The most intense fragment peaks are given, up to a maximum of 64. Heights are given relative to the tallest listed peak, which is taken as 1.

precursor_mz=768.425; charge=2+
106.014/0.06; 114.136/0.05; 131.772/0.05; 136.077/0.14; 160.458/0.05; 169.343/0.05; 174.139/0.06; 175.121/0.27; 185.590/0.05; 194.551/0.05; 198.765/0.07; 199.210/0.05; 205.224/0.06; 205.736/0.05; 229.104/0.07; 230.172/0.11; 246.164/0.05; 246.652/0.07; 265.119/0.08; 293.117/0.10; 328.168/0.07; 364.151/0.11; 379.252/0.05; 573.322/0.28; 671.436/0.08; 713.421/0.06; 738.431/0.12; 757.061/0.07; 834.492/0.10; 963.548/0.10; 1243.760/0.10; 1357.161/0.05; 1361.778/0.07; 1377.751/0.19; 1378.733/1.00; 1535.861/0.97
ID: YEALK[+229.1629]EPMVAR - very high, 99%
Modifications: a TMT 6/10/11-plex tag on K5 | Theoretical neutral mass: 1534.8380 Da | Backbone bonds with an ion: 5 of 10 | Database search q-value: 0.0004 | Organism: Mus musculus | Precursor neutral mass: 1534.835 Da | Stretches of unproven order: Y1-E2, L4-K5, P7-A10
Assignments:
1535.861: p
573.322: y5
175.121: y1
136.077: Imm-Y
230.172: tag ion
364.151: b3
293.117: b2
1243.760: y9
963.548: b6
834.492: b5
265.119: a2
671.436: int EALK[+229.1629]

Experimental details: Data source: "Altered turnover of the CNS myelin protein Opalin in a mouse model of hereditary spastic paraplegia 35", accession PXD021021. The material is from Mus musculus. The digest was prepared with trypsin. Instrument for these spectra: LTQ Orbitrap Velos. Processing: isotope clusters collapsed and converted to charge 1; other peaks left as measured.